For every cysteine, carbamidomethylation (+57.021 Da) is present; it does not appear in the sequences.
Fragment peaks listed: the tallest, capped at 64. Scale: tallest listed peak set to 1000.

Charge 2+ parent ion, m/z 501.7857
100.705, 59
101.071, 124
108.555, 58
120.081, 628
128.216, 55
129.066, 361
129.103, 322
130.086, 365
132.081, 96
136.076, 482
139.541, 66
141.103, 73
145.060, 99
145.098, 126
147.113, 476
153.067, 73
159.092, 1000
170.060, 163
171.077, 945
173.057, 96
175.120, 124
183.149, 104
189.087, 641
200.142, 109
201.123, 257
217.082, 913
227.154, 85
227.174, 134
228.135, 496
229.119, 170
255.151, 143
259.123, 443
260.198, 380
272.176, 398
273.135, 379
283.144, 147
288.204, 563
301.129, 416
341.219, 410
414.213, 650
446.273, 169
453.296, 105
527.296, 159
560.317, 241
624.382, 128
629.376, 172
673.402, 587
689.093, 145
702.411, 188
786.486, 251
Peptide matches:
  TDILNWIK (confidence 99%)
Mods: none
Molecular formula: C47H75N11O13
Intensity explained: 44%
Backbone bonds with an ion: 6 of 7
Protein match: Alpha/beta fold family hydrolase (TPE_2504, S6A505)
Residues: 294-301
Precursor neutral mass: 1001.557 Da
Order not shown by the fragments: T1-D2
Peak labels: 129.10 -> y_1-H2O+, 130.09 -> y_1-NH3+, 147.11 -> y_1+, 159.09 -> imm(W), 189.09 -> a_2+, 217.08 -> b_2+, 260.20 -> y_2+, 341.22 -> internal ILN, 414.21 -> internal LNW, 446.27 -> y_3+, 527.30 -> internal ILNW, 560.32 -> y_4+, 673.40 -> y_5+, 786.49 -> y_6+

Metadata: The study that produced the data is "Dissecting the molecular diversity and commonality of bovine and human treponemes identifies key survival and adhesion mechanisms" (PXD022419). Sample conditions: organism: Treponema pedis; material: cell pellet. Proteolytic enzyme: trypsin. The data come from Q Exactive.